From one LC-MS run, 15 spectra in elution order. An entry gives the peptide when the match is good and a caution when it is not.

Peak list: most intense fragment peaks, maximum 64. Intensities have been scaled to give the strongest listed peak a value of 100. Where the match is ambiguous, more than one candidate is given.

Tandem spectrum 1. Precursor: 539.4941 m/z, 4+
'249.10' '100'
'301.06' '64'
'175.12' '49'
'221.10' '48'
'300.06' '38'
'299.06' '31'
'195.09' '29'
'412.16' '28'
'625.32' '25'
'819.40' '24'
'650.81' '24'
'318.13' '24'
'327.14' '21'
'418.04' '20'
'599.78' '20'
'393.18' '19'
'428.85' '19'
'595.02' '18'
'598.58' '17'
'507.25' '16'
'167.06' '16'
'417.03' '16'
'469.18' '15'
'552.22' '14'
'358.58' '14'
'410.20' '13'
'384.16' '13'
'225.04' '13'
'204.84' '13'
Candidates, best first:
* [Gln->pyro-Glu]-QHYGTTGGATGQGHGHGQQHR - highly likely
Mods: cyclisation to pyroglutamate on the N-terminus
Calculated monoisotopic mass: 2153.9488 Da
Order not fixed by the main ion series: Q1-H2, T5-T10, G11-H14, G15-H16, G17-H20
Peak labels: 249.10 (b2), 175.12 (y1), 221.10 (a2), 195.09 (int(GH)), 412.16 (b3), 625.32 (y5), 819.40 (y7), 327.14 (b6-H2O 2+), 599.78 (y11 2+), 469.18 (b4), 552.22 (b5-H2O), 410.20 (y7 2+), 384.16 (a3)

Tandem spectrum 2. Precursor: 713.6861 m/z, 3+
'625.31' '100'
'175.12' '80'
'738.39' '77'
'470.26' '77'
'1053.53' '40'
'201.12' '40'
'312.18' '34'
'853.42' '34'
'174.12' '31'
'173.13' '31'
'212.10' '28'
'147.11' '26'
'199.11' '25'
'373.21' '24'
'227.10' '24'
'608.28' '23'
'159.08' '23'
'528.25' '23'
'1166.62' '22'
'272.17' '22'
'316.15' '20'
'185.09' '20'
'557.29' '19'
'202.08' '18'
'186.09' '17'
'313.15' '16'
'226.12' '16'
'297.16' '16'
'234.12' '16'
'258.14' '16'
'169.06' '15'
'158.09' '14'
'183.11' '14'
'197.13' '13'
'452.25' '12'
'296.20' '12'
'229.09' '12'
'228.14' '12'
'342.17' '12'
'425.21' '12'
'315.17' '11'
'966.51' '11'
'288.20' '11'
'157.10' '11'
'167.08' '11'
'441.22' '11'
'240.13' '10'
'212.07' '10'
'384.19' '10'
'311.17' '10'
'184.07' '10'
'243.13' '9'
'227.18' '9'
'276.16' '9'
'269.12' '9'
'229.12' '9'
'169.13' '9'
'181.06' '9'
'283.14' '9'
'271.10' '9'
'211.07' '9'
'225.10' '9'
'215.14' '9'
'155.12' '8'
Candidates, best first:
* ASANNNSNSLLSLDLPSHER - almost certain
Mods: none
Calculated monoisotopic mass: 2138.0352 Da
Order not fixed by the main ion series: A1-S2, A3-L10, H18-E19
Peak labels: 625.31 (y5), 175.12 (y1), 738.39 (y6), 1053.53 (y9), 853.42 (y7), 212.10 (b3-H2O), 608.28 (y5-NH3), 159.08 (b2), 528.25 (y4), 1166.62 (y10), 316.15 (int(SLD)), 313.15 (y5 2+), 297.16 (int(NSL-H2O)), 158.09 (y1-NH3), 315.17 (int(NSL)), 966.51 (y8), 441.22 (y3)

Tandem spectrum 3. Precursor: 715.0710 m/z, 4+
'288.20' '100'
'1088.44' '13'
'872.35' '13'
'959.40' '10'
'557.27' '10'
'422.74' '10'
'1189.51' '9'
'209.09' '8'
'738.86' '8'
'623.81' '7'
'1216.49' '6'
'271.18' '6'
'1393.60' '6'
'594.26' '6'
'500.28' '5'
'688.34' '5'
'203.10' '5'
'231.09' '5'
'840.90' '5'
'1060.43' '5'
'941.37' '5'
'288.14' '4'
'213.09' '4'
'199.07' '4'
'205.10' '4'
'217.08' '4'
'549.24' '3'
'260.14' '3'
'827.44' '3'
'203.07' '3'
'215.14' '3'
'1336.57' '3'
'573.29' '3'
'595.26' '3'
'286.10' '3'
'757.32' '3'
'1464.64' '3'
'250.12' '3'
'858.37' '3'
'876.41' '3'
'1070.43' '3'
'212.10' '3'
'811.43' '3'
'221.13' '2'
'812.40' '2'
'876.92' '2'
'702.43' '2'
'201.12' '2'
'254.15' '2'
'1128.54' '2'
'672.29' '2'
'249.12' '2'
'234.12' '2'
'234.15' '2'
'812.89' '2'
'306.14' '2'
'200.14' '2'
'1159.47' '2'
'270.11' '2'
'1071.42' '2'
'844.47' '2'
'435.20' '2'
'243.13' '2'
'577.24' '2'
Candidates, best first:
* EPDNRYDSEAGFTETWDSTRPDLR - highly likely
Mods: none
Calculated monoisotopic mass: 2856.2587 Da
Order not fixed by the main ion series: E1-A10, G11-F12, W16-D17, S18-R20, P21-D22, L23-R24
Peak labels: 288.20 (y2), 1088.44 (b9-H2O), 872.35 (b7-H2O), 422.74 (y7 2+), 209.09 (b2-H2O), 738.86 (y12 2+), 623.81 (y10 2+), 1216.49 (b11-H2O), 271.18 (y2-NH3), 594.26 (b5-H2O), 500.28 (y4), 688.34 (y11 2+), 840.90 (y14 2+), 941.37 (b16-NH3 2+), 213.09 (int(PD)), 199.07 (int(SE-H2O)), 205.10 (int(GF)), 217.08 (int(SE)), 549.24 (int(DNRY)), 827.44 (y7-NH3), 203.07 (int(DS)), 573.29 (y9 2+), 757.32 (b6-H2O), 221.13 (int(FT-CO)), 1128.54 (y9-NH3), 249.12 (int(FT)), 306.14 (int(GFT)), 1159.47 (b10-H2O), 844.47 (y7), 435.20 (int(RYD))

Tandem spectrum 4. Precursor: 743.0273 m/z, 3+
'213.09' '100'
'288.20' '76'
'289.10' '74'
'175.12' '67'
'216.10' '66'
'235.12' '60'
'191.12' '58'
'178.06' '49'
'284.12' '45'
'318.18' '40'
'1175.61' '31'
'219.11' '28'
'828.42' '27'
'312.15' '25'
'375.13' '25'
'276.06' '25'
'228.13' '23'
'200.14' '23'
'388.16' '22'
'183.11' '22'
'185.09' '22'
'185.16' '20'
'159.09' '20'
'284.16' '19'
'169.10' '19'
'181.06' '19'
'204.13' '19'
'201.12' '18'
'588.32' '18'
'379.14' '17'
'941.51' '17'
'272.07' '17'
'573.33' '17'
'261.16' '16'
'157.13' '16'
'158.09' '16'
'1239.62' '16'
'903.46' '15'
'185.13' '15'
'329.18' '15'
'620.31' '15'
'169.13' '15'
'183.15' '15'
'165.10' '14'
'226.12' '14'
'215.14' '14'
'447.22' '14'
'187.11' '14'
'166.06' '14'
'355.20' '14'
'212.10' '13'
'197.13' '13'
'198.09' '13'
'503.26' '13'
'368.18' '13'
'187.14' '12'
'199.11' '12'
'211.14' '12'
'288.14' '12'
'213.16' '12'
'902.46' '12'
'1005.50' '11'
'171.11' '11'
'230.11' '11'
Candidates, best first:
* AFC[Carbamidomethyl]QVAPDVPHLANM[Oxidation]LEGGGK - highly likely
Mods: carbamidomethylation on C3 and oxidation on M15
Calculated monoisotopic mass: 2226.0562 Da
Order not fixed by the main ion series: A1-F2, Q4-V9, P10-H11, L12-L16, G20-K21
Peak labels: 191.12 (a2), 318.18 (y4), 219.11 (b2), 828.42 (y9-CH4SO), 204.13 (y2), 588.32 (y12-CH4SO 2+), 379.14 (b3), 941.51 (y10-CH4SO), 261.16 (y3), 1239.62 (y12), 620.31 (y12 2+), 447.22 (y5), 187.11 (y2-NH3), 503.26 (y10 2+), 1005.50 (y10)

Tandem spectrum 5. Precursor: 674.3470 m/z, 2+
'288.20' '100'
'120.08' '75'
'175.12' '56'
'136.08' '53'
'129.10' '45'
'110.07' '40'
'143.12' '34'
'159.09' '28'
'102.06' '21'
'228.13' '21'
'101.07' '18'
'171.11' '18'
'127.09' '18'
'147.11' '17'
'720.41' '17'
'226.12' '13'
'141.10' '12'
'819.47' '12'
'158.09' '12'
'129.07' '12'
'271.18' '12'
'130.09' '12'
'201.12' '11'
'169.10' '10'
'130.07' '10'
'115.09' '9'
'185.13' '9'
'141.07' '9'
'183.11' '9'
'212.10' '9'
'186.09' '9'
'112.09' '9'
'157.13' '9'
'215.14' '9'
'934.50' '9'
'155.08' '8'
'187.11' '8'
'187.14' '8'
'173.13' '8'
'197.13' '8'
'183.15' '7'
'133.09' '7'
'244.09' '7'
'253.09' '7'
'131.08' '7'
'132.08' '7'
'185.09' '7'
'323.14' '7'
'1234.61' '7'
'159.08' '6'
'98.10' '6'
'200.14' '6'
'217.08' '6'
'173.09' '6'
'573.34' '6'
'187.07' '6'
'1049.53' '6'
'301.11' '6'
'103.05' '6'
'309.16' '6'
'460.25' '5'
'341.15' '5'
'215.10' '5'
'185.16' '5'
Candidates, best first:
* IGGADDVFIGDIR - almost certain
Mods: none
Calculated monoisotopic mass: 1346.6830 Da
Order not fixed by the main ion series: G10-D11
Peak labels: 288.20 (y2), 120.08 (immonium F), 175.12 (y1), 143.12 (a2), 228.13 (b3), 101.07 (int(GA-CO)), 171.11 (b2), 720.41 (y6), 819.47 (y7), 158.09 (y1-NH3), 129.07 (int(GA)), 271.18 (y2-NH3), 186.09 (int(GGA)), 112.09 (immonium R-NH3), 934.50 (y8), 187.11 (int(DV-CO)), 244.09 (int(GAD)), 1234.61 (y12), 159.08 (int(AD-CO)), 200.14 (a3), 573.34 (y5), 187.07 (int(AD)), 1049.53 (y9), 301.11 (int(GGAD)), 460.25 (y4), 215.10 (int(DV))

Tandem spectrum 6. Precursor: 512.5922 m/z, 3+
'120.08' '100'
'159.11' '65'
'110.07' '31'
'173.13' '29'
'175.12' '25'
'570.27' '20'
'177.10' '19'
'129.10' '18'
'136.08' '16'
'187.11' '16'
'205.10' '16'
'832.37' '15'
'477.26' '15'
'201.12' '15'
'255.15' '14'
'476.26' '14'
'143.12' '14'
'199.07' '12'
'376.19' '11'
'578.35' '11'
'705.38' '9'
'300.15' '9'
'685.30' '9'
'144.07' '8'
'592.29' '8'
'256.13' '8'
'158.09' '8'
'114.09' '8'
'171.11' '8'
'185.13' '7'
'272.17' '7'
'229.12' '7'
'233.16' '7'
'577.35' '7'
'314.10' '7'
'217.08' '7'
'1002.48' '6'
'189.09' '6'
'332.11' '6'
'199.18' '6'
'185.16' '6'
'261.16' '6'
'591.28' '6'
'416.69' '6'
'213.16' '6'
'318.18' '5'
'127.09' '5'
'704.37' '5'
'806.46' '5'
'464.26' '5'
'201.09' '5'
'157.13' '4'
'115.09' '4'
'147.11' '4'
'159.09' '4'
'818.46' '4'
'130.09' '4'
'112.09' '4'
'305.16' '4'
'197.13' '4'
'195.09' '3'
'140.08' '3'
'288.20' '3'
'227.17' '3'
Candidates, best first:
* SVSLFGIFDGHGGSR - almost certain
Mods: none
Calculated monoisotopic mass: 1534.7528 Da
Order not fixed by the main ion series: S1-V2, S3-F5, G6-I7, G10-H11, G12-S14
Peak labels: 120.08 (immonium F), 159.11 (a2), 110.07 (immonium H), 173.13 (int(SL-CO)), 175.12 (y1), 570.27 (y6), 177.10 (int(FG-CO)), 187.11 (b2), 205.10 (int(FG)), 832.37 (y8), 201.12 (int(SL)), 143.12 (int(GI-CO)), 376.19 (y4), 685.30 (y7), 256.13 (b3-H2O), 158.09 (y1-NH3), 171.11 (int(GI)), 233.16 (int(LF-CO)), 1002.48 (y10), 261.16 (int(LF)), 416.69 (y8 2+), 318.18 (int(LFG)), 112.09 (immonium R-NH3), 195.09 (int(GH))

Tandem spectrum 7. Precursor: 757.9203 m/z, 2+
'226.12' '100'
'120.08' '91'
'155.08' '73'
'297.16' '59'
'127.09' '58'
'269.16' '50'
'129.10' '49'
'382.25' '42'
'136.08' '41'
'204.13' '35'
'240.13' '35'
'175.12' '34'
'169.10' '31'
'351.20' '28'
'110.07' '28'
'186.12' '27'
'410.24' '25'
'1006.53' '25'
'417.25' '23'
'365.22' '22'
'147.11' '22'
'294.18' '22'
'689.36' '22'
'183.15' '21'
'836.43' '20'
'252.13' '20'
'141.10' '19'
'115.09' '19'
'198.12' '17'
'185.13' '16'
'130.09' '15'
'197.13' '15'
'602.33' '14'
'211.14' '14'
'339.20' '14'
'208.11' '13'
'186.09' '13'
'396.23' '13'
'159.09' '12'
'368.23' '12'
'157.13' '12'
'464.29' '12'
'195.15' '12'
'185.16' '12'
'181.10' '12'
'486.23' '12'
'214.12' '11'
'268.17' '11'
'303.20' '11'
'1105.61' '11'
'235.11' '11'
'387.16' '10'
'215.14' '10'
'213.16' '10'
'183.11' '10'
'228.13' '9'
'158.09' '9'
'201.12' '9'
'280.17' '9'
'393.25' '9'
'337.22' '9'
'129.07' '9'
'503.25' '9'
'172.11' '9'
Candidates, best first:
* GPAALVGIFSGQNVGK - more likely than not
* GPAALVGLFSGQNVGK - less likely
I/L variants: identical fragment masses.
Peak labels, taking the likeliest candidate: 226.12 (b3), 120.08 (immonium F), 155.08 (b2), 297.16 (b4), 127.09 (a2), 269.16 (a4), 129.10 (y1-H2O), 382.25 (a5), 204.13 (y2), 240.13 (int(PAA)), 169.10 (int(PA)), 186.12 (y2-H2O), 410.24 (b5), 1006.53 (y10), 417.25 (y4), 147.11 (y1), 689.36 (y7), 836.43 (y8), 141.10 (int(PA-CO)), 198.12 (a3), 185.13 (int(AL)), 130.09 (y1-NH3), 602.33 (y6), 208.11 (b3-H2O), 186.09 (int(GQ)), 157.13 (int(AL-CO)), 185.16 (int(LV-CO)), 214.12 (int(NV)), 303.20 (y3), 1105.61 (y11), 235.11 (int(FS)), 387.16 (int(SGQN)), 213.16 (int(LV)), 158.09 (int(GQ-CO))

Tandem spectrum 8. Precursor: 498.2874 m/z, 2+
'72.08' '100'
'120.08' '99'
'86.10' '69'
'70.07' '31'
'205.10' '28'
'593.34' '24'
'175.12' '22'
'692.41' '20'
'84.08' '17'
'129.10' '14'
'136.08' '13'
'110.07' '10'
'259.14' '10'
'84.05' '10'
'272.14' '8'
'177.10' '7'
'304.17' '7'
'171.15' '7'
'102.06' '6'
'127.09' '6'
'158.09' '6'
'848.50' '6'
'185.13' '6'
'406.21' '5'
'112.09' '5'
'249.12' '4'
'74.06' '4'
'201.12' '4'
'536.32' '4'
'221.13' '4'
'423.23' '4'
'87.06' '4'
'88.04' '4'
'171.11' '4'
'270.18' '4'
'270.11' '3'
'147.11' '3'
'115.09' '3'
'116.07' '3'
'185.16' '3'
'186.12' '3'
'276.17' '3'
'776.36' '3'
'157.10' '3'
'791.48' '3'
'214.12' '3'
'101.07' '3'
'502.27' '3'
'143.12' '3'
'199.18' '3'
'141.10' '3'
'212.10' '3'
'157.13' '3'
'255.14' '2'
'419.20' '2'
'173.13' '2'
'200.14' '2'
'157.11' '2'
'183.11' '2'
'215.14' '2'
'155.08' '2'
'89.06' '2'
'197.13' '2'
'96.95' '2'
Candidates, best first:
* FGVVGLFTR - almost certain
Mods: none
Calculated monoisotopic mass: 994.5600 Da
Order not fixed by the main ion series: none
Peak labels: 72.08 (immonium V), 120.08 (immonium F), 86.10 (immonium L/I), 205.10 (b2), 593.34 (y5), 175.12 (y1), 692.41 (y6), 129.10 (int(GV-CO)), 259.14 (y2-NH3), 177.10 (a2), 304.17 (b3), 158.09 (y1-NH3), 848.50 (y8), 406.21 (y3-NH3), 112.09 (immonium R-NH3), 249.12 (int(FT)), 74.06 (immonium T), 536.32 (y4), 221.13 (int(FT-CO)), 423.23 (y3), 171.11 (int(GL)), 270.18 (int(VGL)), 276.17 (y2), 157.10 (int(GV)), 791.48 (y7), 143.12 (int(GL-CO)), 157.11 (y1-H2O)

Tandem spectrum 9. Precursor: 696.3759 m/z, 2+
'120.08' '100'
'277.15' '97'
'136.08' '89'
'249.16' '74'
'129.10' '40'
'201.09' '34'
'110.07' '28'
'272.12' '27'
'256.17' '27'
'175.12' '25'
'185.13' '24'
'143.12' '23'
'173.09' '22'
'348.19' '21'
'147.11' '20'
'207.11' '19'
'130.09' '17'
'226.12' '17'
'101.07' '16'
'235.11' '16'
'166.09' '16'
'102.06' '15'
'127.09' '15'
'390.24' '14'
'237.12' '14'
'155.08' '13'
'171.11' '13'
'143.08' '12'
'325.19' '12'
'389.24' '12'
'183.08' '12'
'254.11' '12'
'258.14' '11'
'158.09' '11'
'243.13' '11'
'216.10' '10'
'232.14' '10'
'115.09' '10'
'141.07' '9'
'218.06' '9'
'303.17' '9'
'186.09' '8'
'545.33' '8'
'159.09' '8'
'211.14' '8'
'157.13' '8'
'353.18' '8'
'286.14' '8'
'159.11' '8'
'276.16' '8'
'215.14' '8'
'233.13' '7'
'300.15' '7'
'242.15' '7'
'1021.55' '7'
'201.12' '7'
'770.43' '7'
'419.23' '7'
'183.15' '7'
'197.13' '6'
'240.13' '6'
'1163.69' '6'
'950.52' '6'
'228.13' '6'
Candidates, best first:
* EAAVAYLEGVIEK - almost certain
Mods: none
Calculated monoisotopic mass: 1390.7344 Da
Order not fixed by the main ion series: E1-A2, Y6-E8, G9-V10
Peak labels: 136.08 (immonium Y), 129.10 (y1-H2O), 201.09 (b2), 272.12 (b3), 173.09 (a2), 348.19 (int(AYL)), 147.11 (y1), 130.09 (y1-NH3), 102.06 (a1), 389.24 (y3), 183.08 (b2-H2O), 254.11 (b3-H2O), 258.14 (y2-H2O), 545.33 (y5), 353.18 (b4-H2O), 286.14 (int(EGV)), 276.16 (y2), 300.15 (int(LEG)), 242.15 (int(AAV)), 1021.55 (y9), 770.43 (y7-NH3), 950.52 (y8)

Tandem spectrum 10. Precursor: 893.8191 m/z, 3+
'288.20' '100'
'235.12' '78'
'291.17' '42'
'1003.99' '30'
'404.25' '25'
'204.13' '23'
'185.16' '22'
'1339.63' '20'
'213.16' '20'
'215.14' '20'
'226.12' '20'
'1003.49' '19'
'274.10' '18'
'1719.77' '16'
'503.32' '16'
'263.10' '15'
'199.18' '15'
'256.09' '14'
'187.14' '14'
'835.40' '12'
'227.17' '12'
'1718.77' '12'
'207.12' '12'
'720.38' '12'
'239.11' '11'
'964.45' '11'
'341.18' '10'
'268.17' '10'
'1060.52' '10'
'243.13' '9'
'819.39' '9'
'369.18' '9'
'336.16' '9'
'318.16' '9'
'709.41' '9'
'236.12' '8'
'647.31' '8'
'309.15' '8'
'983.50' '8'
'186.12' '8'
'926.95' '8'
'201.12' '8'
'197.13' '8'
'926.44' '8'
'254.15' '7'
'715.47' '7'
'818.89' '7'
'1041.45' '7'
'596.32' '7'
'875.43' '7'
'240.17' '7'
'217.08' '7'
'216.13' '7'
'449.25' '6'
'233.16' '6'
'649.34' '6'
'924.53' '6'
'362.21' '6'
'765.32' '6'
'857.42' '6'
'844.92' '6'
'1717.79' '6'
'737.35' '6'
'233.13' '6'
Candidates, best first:
* SKPHTIFLPQHTDADYILVVLSGK - highly likely
Mods: none
Calculated monoisotopic mass: 2678.4432 Da
Order not fixed by the main ion series: S1-K2, P3-L8, P9-D15, L18-V19, G23-K24
Peak labels: 291.17 (y3), 404.25 (y4), 204.13 (y2), 503.32 (y5), 186.12 (y2-H2O), 926.44 (b16 2+), 715.47 (y7), 216.13 (b2), 924.53 (b8), 844.92 (b15 2+)

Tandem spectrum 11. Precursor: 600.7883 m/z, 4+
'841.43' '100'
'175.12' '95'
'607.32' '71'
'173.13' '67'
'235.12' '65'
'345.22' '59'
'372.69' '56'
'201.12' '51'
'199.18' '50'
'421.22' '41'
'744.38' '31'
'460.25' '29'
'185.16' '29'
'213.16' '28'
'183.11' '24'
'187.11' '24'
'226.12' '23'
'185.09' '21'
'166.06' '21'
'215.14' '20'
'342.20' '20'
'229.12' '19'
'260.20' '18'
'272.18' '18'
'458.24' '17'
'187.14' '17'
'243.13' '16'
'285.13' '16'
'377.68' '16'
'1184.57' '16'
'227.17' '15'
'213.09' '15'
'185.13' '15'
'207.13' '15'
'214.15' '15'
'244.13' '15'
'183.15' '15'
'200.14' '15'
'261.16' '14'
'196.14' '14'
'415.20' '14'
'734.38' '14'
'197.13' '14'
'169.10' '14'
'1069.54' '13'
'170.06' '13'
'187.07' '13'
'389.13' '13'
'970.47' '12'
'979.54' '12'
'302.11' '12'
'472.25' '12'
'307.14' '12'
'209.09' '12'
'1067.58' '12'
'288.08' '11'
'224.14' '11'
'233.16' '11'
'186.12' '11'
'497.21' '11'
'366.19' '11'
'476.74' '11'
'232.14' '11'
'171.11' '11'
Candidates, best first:
* VTGDDWDKWLDVEPHFDVAR - almost certain
Mods: none
Calculated monoisotopic mass: 2399.1182 Da
Order not fixed by the main ion series: V1-T2, G3-L10, V18-A19
Peak labels: 841.43 (y7), 175.12 (y1), 607.32 (y5), 173.13 (a2), 235.12 (int(PH)), 345.22 (y3), 372.69 (y6 2+), 201.12 (b2), 421.22 (y7 2+), 744.38 (y6), 460.25 (y4), 183.11 (b2-H2O), 229.12 (int(LD)), 285.13 (int(HF)), 1184.57 (y10), 244.13 (int(DK)), 415.20 (int(WLD)), 1069.54 (y9), 389.13 (int(TGDD)), 970.47 (y8), 302.11 (int(DW)), 288.08 (int(GDD)), 497.21 (int(PHFD)), 476.74 (y8-H2O 2+), 171.11 (int(VA))

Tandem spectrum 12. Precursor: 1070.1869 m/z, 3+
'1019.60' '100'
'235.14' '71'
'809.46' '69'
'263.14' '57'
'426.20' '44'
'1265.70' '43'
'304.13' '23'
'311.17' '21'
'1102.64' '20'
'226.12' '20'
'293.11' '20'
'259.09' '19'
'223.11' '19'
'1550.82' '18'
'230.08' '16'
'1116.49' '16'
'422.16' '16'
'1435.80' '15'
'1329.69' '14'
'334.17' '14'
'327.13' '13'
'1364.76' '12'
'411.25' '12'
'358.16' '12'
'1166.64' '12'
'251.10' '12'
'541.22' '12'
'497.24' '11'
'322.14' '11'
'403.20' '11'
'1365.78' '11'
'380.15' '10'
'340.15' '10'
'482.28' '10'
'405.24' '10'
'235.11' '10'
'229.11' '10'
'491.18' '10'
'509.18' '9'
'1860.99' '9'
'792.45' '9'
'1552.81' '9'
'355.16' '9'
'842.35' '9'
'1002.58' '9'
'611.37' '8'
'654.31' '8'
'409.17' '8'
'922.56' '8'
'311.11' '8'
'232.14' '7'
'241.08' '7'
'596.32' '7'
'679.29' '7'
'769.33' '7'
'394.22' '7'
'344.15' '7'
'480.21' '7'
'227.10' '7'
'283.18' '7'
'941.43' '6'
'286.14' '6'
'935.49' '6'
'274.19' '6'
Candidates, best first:
* VYASYEEVLDDPNVDAVYM[Oxidation]PLPTSLHVR - highly likely
Mods: oxidation on M19
Calculated monoisotopic mass: 3207.5434 Da
Order not fixed by the main ion series: V1-Y2, S4-E7, L9-V17, P22-T23, S24-L25, V27-R28
Peak labels: 1019.60 (y9), 235.14 (a2), 809.46 (y7), 263.14 (b2), 426.20 (int(DPNV)), 1265.70 (y11-CH4SO), 304.13 (int(YAS-H2O)), 311.17 (int(PNV)), 1102.64 (y10-CH4SO), 293.11 (int(YE)), 259.09 (int(EE)), 223.11 (int(SY-CO)), 1550.82 (y14-CH4SO), 422.16 (int(YEE)), 1435.80 (y13-CH4SO), 1329.69 (y11), 334.17 (b3), 327.13 (int(DPN)), 1364.76 (y12-CH4SO), 411.25 (y3), 358.16 (int(EEV)), 1166.64 (y10), 251.10 (int(SY)), 497.24 (int(PNVDA)), 322.14 (int(YAS)), 403.20 (b4-H2O), 380.15 (int(SYE)), 405.24 (y7 2+), 235.11 (int(YA)), 509.18 (int(SYEE)), 1860.99 (y17-CH4SO), 792.45 (y7-NH3), 842.35 (b7), 1002.58 (y9-NH3), 611.37 (y5), 922.56 (y8), 311.11 (int(YM[Oxidation])), 241.08 (int(EE-H2O)), 394.22 (y3-NH3), 344.15 (int(LDD)), 941.43 (b8), 286.14 (int(VDA)), 274.19 (y2)

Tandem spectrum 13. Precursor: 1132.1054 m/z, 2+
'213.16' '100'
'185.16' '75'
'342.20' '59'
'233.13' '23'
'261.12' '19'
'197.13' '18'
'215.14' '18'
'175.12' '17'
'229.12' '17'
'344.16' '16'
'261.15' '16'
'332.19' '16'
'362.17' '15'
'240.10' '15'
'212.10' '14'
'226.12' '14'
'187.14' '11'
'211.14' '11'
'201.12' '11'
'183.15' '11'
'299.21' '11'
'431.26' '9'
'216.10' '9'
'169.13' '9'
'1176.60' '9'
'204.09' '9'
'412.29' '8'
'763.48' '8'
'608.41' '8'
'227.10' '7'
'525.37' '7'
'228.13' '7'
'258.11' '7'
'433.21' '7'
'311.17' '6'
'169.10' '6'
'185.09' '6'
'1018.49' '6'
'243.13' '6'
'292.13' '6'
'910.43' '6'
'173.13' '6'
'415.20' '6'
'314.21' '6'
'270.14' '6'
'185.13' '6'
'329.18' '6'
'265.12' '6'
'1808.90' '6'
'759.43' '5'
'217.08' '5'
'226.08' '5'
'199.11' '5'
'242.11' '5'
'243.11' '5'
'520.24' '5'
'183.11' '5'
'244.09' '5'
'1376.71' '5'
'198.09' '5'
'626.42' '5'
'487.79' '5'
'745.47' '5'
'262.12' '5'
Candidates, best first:
* LVEIPYTASLGQTMNTLVANK - highly likely
Mods: none
Calculated monoisotopic mass: 2262.1930 Da
Order not fixed by the main ion series: L1-V2, P5-A8, S9-L10, G11-M14, N15-L17, N20-K21
Peak labels: 213.16 (b2), 185.16 (a2), 342.20 (b3), 344.16 (int(PYT-H2O)), 261.15 (y2), 332.19 (y3), 362.17 (int(PYT)), 431.26 (y4), 1176.60 (y11), 433.21 (int(PYTA)), 311.17 (int(NTL-H2O)), 314.21 (a3), 329.18 (int(NTL)), 1808.90 (y17), 759.43 (y7), 520.24 (int(PYTAS)), 1376.71 (y13)

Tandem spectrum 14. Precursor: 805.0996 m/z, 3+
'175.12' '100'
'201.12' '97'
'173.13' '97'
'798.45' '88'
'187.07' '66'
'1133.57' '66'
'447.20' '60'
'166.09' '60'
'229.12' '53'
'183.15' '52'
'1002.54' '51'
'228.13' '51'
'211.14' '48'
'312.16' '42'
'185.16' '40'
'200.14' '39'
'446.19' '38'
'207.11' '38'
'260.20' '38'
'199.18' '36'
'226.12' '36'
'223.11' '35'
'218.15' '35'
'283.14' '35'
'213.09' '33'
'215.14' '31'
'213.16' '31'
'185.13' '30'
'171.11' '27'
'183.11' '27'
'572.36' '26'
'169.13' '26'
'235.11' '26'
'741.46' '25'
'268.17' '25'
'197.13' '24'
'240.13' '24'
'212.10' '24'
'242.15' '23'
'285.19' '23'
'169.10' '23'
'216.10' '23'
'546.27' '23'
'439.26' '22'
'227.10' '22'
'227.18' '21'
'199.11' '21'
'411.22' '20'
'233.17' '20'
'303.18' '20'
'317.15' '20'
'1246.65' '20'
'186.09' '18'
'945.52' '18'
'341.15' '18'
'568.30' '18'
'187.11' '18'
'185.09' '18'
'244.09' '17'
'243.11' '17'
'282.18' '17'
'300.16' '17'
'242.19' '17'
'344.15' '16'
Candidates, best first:
* GASGQALQNLNLIMGFPENLGLR - highly likely
Mods: none
Calculated monoisotopic mass: 2412.2584 Da
Order not fixed by the main ion series: G1-S3, G4-L12, P17-E18, N19-L22
Peak labels: 175.12 (y1), 798.45 (y7), 1133.57 (y10), 1002.54 (y9), 572.36 (y5), 216.10 (b3), 1246.65 (y11), 945.52 (y8)

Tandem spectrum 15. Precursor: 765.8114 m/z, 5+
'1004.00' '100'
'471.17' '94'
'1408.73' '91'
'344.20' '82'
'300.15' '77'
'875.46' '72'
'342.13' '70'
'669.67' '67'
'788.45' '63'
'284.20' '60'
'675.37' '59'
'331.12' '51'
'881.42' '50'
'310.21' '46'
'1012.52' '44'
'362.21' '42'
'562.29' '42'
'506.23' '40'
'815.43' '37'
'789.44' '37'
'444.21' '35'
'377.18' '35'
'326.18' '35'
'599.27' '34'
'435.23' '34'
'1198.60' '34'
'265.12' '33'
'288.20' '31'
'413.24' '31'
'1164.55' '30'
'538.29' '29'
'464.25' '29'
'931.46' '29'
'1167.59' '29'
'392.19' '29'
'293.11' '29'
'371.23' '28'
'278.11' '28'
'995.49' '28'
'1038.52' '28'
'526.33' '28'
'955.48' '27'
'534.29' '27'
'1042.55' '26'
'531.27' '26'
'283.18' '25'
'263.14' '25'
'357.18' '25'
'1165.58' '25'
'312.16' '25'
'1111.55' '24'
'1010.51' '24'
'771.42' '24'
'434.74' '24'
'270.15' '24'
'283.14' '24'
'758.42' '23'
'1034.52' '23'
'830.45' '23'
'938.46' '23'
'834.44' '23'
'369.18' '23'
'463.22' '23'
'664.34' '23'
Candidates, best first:
* LIGLEYVISENLFLTLPDEEKPLWHSHLYEVK - highly likely
Mods: none
Calculated monoisotopic mass: 3824.0077 Da
Order not fixed by the main ion series: L1-G3, L4-E5, Y6-V7, I8-L16, D18-K21, P22-L23, S26-L28, Y29-K32
Peak labels: 1004.00 (y16 2+), 471.17 (int(PDEE)), 1408.73 (y11), 344.20 (int(FLT-H2O)), 300.15 (int(GLE)), 875.46 (y7), 342.13 (int(PDE)), 669.67 (y16 3+), 788.45 (b7), 284.20 (b3), 331.12 (int(SEN)), 1012.52 (y8), 362.21 (int(FLT)), 444.21 (int(ISEN)), 599.27 (int(PDEEK)), 1198.60 (y9), 413.24 (int(IGLE)), 538.29 (y4), 995.49 (y8-NH3), 526.33 (b5), 955.48 (y15 2+), 357.18 (int(ENL)), 463.22 (int(GLEY))

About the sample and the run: The proteins underwent trypsin digestion. Tandem mass spectra were obtained by HCD.